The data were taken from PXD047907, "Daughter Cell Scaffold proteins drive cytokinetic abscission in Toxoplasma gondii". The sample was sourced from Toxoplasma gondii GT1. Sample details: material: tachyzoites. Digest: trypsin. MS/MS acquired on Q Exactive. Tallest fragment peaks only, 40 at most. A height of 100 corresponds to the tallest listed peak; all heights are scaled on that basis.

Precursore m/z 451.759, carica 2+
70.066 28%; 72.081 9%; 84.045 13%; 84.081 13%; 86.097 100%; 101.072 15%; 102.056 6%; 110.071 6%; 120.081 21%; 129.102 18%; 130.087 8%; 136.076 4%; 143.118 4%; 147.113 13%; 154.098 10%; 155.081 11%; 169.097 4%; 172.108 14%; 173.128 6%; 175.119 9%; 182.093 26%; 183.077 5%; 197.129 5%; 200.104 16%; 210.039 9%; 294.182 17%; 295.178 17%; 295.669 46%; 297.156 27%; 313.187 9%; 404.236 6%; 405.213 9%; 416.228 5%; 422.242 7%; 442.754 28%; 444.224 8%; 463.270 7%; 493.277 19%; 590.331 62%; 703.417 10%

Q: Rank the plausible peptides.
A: QALPAQFK
Estimated probability: 0.99

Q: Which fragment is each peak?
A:
imm. P 70.07
imm. Q-NH3 84.05
imm. K-NH3 84.08
imm. L/I 86.10
a1 101.07
imm. F 120.08
y1-H2O 129.10
y1-NH3 130.09
y1 147.11
internal-PA 169.10
a2 172.11
b2-H2O 182.09
b2-NH3 183.08
b2 200.10
y2 294.18
b3-H2O 295.18
y5++ 295.67
internal-PAQ 297.16
b3 313.19
y3-NH3 405.21
y3 422.24
p-H2O++ 442.75
internal-PAQF 444.22
b5-H2O 463.27
y4 493.28
y5 590.33
y6 703.42

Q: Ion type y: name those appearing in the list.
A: y1, y2, y3, y4, y5 and y6.